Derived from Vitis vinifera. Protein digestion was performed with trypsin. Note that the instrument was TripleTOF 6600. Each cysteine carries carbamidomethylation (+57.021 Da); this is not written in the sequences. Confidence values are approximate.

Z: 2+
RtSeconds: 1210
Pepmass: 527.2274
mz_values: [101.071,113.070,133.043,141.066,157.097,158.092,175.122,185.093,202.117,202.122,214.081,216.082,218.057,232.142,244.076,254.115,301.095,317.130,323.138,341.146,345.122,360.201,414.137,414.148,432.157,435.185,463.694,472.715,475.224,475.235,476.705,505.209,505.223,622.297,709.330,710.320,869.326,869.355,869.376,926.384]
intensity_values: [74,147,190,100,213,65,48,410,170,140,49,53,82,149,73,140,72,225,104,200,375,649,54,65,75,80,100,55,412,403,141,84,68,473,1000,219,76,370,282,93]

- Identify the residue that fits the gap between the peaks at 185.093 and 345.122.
  Gap 160.029: cysteine (C) with carbamidomethylation, residue mass 160.031.

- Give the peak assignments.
  709.330 (y7), 360.201 (y4), 622.297 (y6), 475.224 (y5), 185.093 (b2), 345.122 (b3), 869.355 (y8), 317.130 (a3), 157.097 (a2), 133.043 (imm C(cam)), 232.142 (y2), 463.694 (y9++), 926.384 (y9), 218.057 (internal-GC), 435.185 (y8++), 432.157 (b4), 158.092 (y1-NH3), 414.148 (b4-H2O), 175.122 (y1)

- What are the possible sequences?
  1. [+26.0157]-TGCSFDGAGR: highly likely

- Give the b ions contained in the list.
  b2, b3 and b4.

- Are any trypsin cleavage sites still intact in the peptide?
  No.

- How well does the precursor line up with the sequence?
  The theoretical value, m/z 527.2245, yields a relative error of +5.4 ppm.

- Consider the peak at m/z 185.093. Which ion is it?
  The annotation at m/z 185.093 is b2, which stands for the first 2 residues (TG), charge 1+.